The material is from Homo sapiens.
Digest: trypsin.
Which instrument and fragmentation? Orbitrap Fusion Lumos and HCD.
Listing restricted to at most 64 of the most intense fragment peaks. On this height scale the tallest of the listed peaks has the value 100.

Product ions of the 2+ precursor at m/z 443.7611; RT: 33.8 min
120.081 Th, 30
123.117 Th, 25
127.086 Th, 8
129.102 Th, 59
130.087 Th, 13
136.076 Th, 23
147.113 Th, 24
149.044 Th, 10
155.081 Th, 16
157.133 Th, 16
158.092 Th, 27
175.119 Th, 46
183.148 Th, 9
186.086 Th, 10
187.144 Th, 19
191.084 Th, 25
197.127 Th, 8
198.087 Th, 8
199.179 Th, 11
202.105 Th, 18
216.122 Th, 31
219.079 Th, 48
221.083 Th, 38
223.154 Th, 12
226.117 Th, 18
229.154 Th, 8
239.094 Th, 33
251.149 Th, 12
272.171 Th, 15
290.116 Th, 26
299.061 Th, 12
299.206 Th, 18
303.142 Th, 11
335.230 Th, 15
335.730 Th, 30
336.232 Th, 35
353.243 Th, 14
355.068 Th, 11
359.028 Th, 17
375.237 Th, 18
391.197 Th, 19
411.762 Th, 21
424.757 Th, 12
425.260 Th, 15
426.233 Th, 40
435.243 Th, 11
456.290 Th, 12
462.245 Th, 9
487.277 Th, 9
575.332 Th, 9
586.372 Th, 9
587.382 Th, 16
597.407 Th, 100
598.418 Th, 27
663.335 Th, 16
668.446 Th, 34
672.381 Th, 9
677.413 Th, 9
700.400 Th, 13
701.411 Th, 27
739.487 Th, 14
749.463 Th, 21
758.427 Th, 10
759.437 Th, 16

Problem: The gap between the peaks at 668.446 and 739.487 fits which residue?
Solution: That is a gap of 71.041, so it matches alanine (A) (residue mass 71.037).

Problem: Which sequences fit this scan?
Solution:
1. M[+15.9949]AAPVLLR (0.98)

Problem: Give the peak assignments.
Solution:
175.12: y1
597.41: y5
299.21: y5^2
668.45: y6
739.49: y7
219.08: b2
290.12: b3
158.09: y1-NH3
155.08: b2-CH4SO
226.12: b3-CH4SO
191.08: a2
411.76: p-CH4SO^2

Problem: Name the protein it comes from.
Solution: Vitamin K epoxide reductase complex subunit 1-like protein 1 (VKORC1L1, Q8N0U8), residues 1 to 8.

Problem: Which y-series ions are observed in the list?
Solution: y1, y5, y6 and y7.

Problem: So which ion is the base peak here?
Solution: The signal at m/z 597.407 is annotated y5: the last 5 residues (PVLLR), charge 1+.